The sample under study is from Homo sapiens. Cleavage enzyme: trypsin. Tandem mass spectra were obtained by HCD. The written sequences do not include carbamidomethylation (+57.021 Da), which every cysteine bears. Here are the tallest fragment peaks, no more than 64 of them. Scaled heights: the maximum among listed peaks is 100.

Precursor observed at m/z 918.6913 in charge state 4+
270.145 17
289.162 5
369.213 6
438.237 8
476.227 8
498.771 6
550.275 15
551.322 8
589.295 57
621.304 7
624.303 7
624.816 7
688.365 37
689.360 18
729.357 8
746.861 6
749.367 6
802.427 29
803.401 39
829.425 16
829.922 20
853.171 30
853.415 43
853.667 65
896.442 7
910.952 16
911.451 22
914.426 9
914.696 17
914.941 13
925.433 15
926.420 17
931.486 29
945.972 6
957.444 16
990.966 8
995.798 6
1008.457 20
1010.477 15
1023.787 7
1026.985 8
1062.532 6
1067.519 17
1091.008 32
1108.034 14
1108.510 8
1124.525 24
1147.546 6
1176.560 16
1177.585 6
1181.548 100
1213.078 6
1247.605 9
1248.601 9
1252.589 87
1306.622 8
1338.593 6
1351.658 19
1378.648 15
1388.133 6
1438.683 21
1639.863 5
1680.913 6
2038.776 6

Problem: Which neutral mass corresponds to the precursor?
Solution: The value is 3670.736 Da, the product of (m/z − 1.00728) and 4.

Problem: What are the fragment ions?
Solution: b4 476.227, b9++ 498.771, y5 589.295, y11++ 624.303, y6 688.365, b13++ 729.357, b7 802.427, y7 803.401, b15++ 829.425, b15++ M+1 829.922, y30++++ 853.171, y30++++ M+1 853.415, y30++++ M+2 853.667, b16++ 910.952, b16++ M+1 911.451, b24+++ 914.426, y16++ 926.420, y8 931.486, y25+++ 957.444, b17++ 990.966, y9 1062.532, b19++ 1091.008, y19++ 1108.034, b20++ 1147.546, y10 1176.560, b21++ 1213.078, y11 1247.605, b22++ 1248.601, y23++ 1338.593, y12 1378.648

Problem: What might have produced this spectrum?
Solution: FDGRPTKPPPNSYSLYCAELMANMKDVPSTER
Match confidence: 99%